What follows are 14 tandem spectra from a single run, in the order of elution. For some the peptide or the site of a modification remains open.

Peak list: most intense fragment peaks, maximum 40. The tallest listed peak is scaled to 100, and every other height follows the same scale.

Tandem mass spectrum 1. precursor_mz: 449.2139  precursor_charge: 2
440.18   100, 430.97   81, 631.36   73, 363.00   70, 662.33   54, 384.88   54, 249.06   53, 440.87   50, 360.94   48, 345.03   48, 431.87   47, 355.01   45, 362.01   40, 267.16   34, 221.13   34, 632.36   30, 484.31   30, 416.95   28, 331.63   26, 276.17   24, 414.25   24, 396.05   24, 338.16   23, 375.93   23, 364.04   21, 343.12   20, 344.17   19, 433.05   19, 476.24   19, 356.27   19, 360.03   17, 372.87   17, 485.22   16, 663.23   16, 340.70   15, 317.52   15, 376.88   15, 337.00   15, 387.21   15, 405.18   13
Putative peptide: EHFEHAK
Confidence in the match: 95%
Fragment matches: 267.16 is b2; 384.88 is y6++; 414.25 is b3; 440.18 is precursor-H2O++; 484.31 is y4; 631.36 is y5; 632.36 is y5 iso1; 662.33 is b5-H2O; 663.23 is b5-H2O iso1

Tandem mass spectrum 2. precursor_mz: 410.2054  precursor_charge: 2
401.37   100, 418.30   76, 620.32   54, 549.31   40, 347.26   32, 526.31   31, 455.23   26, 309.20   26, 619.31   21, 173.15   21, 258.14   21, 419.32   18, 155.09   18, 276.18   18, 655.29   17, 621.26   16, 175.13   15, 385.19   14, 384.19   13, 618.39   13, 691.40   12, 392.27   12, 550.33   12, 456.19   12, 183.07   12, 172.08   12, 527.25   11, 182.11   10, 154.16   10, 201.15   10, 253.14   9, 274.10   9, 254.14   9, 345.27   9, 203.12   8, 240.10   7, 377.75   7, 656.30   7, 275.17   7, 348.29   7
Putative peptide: QAAMAAEK
Confidence in the match: 99%
Fragment matches: 172.08 is a2; 182.11 is b2-H2O; 183.07 is b2-NH3; 253.14 is b3-H2O; 258.14 is y2-H2O; 276.18 is y2; 347.26 is y3; 384.19 is b4-H2O; 385.19 is b4-NH3; 401.37 is precursor-H2O++; 418.30 is y4; 419.32 is y4 iso1; 455.23 is b5-H2O; 526.31 is b6-H2O; 549.31 is y5; 550.33 is y5 iso1; 620.32 is y6; 621.26 is y6 iso1; 655.29 is b7-H2O; 691.40 is y7

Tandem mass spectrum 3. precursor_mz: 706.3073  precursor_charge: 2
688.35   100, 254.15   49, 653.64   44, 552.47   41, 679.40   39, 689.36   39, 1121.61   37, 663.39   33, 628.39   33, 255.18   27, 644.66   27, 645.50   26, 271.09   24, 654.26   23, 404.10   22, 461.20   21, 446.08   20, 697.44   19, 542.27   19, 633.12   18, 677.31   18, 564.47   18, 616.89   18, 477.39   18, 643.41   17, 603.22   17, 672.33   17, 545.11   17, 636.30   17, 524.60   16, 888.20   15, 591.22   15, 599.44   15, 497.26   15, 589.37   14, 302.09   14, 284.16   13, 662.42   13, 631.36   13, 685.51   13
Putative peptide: no peptide assigned

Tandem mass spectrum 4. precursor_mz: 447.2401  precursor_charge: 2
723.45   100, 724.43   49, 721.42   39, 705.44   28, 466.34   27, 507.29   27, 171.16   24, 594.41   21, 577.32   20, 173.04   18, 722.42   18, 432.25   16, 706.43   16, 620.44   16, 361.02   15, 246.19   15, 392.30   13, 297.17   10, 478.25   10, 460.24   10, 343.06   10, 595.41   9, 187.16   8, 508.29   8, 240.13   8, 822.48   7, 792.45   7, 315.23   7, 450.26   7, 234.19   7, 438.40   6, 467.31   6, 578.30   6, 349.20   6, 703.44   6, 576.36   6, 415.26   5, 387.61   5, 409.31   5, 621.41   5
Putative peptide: AVEQGYVK
Confidence in the match: 99%
Fragment matches: 171.16 is b2; 246.19 is y2; 392.30 is y3-NH3; 409.31 is y3; 438.40 is precursor-H2O++; 466.34 is y4; 576.36 is y5-H2O; 577.32 is y5-NH3; 578.30 is y5-NH3 iso1; 594.41 is y5; 595.41 is y5 iso1; 705.44 is y6-H2O; 723.45 is y6; 724.43 is y6 iso1; 822.48 is y7

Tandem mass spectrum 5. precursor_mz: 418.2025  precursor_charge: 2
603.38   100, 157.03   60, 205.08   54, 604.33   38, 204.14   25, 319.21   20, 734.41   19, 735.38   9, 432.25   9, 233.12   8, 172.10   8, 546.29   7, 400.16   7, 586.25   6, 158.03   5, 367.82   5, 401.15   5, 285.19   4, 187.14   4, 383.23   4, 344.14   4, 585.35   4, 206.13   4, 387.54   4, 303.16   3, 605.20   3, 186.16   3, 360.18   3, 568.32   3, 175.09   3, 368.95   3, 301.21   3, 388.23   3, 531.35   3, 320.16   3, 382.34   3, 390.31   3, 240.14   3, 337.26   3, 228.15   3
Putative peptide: TMGNLDGK
Confidence in the match: 98%
Fragment matches: 186.16 is y2-H2O; 187.14 is y2-NH3; 204.14 is y2; 205.08 is a2; 233.12 is b2; 301.21 is y3-H2O; 319.21 is y3; 367.82 is y7++; 432.25 is y4; 546.29 is y5; 585.35 is y6-H2O; 586.25 is y6-NH3; 603.38 is y6; 604.33 is y6 iso1; 734.41 is y7; 735.38 is y7 iso1

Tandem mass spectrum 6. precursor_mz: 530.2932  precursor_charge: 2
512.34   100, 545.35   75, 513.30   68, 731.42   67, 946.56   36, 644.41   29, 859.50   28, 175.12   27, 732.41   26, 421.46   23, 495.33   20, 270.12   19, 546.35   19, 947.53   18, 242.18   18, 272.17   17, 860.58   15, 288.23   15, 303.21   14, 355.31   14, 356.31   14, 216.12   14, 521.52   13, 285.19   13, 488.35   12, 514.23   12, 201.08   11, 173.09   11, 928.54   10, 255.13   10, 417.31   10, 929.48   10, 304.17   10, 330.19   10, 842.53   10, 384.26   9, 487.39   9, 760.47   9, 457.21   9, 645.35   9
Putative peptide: ISQSVGAELR
Confidence in the match: 99%
Fragment matches: 173.09 is a2; 175.12 is y1; 201.08 is b2; 288.23 is y2; 417.31 is y3; 488.35 is y4; 521.52 is precursor-H2O++; 545.35 is y5; 546.35 is y5 iso1; 644.41 is y6; 645.35 is y6 iso1; 731.42 is y7; 732.41 is y7 iso1; 859.50 is y8; 860.58 is y8 iso1; 928.54 is y9-H2O; 946.56 is y9; 947.53 is y9 iso1

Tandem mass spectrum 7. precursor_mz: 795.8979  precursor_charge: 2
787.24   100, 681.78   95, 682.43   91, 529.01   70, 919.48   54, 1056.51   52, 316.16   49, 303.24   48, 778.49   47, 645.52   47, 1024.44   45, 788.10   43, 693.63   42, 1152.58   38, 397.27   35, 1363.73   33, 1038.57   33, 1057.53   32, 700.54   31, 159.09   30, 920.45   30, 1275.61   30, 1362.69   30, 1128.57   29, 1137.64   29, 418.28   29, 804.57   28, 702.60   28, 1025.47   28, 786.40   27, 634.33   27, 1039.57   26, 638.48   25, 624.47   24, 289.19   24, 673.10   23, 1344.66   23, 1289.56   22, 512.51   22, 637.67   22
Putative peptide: NNPQVDHYLISYK
Confidence in the match: 55%
Fragment matches: 397.27 is y3; 624.47 is y10-H2O++; 673.10 is y11-H2O++; 681.78 is y11++; 786.40 is y6; 787.24 is precursor-H2O++; 1038.57 is y8; 1039.57 is y8 iso1; 1137.64 is y9; 1344.66 is y11-H2O; 1362.69 is y11

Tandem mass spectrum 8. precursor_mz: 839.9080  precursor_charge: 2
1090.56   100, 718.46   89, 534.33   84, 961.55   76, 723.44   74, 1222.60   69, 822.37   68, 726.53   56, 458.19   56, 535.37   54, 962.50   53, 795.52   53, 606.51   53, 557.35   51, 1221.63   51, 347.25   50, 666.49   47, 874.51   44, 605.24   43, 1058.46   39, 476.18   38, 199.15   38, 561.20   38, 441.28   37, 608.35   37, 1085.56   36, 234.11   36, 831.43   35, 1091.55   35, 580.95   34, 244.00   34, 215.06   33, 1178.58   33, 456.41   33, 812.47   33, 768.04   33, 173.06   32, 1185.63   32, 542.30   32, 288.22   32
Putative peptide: LSEQMESGVLASWNK
Confidence in the match: 99%
Fragment matches: 173.06 is a2; 441.28 is b4-NH3; 458.19 is b4; 534.33 is y4; 605.24 is y5; 718.46 is y6; 874.51 is y8; 961.55 is y9; 962.50 is y9 iso1; 1090.56 is y10; 1091.55 is y10 iso1; 1221.63 is y11

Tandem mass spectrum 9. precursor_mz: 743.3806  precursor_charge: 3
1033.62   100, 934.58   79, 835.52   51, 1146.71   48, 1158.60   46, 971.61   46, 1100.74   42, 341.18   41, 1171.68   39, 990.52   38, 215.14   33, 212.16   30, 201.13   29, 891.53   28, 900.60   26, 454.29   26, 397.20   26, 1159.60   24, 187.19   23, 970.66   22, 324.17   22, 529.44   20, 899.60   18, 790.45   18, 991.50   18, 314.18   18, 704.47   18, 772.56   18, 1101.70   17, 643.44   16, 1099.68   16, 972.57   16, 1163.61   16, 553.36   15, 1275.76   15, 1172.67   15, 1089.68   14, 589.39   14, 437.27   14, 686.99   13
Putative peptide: RALDSGGQDASAQPLSDLTGLR
Confidence in the match: 50%
Fragment matches: 324.17 is b3-NH3; 341.18 is b3; 835.52 is b17++; 900.60 is b9; 971.61 is y9 or b10; 1099.68 is y10

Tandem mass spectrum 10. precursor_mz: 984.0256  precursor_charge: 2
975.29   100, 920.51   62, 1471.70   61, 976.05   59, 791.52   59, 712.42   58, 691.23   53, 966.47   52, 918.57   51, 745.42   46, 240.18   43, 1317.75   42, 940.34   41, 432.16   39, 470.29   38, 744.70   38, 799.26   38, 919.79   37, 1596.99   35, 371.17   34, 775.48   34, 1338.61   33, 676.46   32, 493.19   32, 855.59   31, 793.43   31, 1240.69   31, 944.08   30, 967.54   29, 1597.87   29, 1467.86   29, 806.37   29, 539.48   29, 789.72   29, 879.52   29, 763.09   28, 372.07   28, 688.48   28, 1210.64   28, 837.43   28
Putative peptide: EKIEEEYKEIMLTIAK
Confidence in the match: 98%
Fragment matches: 240.18 is b2-H2O; 371.17 is b3; 432.16 is y4; 676.46 is y6; 789.72 is y7; 799.26 is y13++; 855.59 is y14++; 918.57 is y8; 975.29 is precursor-H2O++; 1338.61 is y11; 1467.86 is y12; 1596.99 is y13; 1597.87 is y13 iso1

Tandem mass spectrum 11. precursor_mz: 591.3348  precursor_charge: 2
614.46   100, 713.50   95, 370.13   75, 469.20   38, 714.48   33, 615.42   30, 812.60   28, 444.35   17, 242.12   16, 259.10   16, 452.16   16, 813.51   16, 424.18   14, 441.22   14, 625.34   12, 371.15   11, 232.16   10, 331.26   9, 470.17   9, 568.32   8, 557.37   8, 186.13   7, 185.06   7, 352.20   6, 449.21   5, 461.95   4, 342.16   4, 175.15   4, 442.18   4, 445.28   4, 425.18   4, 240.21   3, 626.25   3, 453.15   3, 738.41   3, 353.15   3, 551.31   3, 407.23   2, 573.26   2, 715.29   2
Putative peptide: unidentified

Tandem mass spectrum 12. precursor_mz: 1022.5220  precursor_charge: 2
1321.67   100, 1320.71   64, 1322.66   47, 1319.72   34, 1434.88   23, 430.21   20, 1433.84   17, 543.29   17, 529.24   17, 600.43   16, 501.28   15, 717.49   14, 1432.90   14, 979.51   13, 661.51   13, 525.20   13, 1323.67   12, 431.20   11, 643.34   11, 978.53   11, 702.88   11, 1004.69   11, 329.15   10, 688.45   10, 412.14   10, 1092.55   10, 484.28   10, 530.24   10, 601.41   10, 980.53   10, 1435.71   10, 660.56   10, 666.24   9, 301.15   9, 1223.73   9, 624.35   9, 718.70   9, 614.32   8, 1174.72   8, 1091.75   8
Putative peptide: no confident match

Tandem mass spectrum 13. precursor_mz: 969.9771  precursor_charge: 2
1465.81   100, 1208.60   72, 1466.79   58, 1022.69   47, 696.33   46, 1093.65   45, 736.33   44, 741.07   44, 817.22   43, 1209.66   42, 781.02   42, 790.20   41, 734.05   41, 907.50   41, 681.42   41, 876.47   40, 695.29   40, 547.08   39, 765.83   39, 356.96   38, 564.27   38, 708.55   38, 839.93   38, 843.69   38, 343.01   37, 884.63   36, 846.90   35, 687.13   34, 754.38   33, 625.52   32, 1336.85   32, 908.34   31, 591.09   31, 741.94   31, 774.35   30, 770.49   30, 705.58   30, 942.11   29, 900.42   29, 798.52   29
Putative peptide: ESGSIEQDADVIMLLYR
Confidence in the match: 99%
Fragment matches: 343.01 is b4-H2O; 564.27 is y4; 695.29 is y5; 900.42 is b9-NH3; 907.50 is y7; 1022.69 is y8; 1093.65 is y9; 1208.60 is y10; 1209.66 is y10 iso1; 1336.85 is y11; 1465.81 is y12; 1466.79 is y12 iso1

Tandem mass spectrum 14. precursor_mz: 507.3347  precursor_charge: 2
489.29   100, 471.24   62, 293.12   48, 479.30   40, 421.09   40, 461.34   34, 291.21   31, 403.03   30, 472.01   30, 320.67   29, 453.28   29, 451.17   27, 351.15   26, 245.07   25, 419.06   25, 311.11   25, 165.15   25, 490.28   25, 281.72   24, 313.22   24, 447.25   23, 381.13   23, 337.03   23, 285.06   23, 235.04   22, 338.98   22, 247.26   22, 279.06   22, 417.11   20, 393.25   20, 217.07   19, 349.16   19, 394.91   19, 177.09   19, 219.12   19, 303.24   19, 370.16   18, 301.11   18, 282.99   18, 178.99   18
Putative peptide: not identified

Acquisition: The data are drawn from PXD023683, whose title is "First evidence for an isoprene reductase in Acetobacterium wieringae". Experimental condition: organism: enrichment culture (Acetobacterium wieringae and Comamonas sp.); material: cells; medium: H2/bicarbonate minimal medium; treatment: isoprene; time: 10 days. The sample was digested using trypsin. Peptides were fragmented with HCD and the spectra were recorded on Orbitrap Fusion Lumos. The fragment scans are low resolution (about ±0.5 m/z).